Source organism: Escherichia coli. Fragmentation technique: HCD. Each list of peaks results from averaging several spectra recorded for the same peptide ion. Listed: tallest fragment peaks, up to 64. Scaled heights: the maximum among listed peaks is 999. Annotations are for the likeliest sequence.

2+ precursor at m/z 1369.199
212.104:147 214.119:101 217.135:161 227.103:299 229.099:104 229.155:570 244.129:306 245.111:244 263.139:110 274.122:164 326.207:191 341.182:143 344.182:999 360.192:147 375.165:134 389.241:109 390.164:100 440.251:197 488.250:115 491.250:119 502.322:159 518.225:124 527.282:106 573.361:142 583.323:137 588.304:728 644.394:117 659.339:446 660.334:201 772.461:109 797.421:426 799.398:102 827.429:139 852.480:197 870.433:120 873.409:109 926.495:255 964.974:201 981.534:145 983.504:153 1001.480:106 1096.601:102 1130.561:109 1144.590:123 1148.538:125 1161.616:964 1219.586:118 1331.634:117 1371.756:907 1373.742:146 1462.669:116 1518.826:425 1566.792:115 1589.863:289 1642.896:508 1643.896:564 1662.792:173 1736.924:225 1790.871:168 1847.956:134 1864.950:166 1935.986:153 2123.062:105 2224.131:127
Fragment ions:
y3: 389.241
y4: 502.322
y5: 573.361
y6: 644.394
y7: 772.461
y10: 1161.616
y12: 1371.756
y13: 1518.826
y14: 1589.863
y15: 1736.924
y16: 1864.950
y17: 1935.986
b3: 274.122
b9: 873.409
b10: 1001.480
b11: 1148.538
b12: 1219.586
y10-NH3: 1144.590
y16-NH3: 1847.956
PYE internal: 390.164
PYEQ internal: 518.225
Top candidate: AAMLQTGEAQFAFPIPYEQAALLEK, probability 0.99
Modifications: none
Formula: C126H193N29O37S
Calculated mass: 2736.3833 Da
Intensity explained: 33%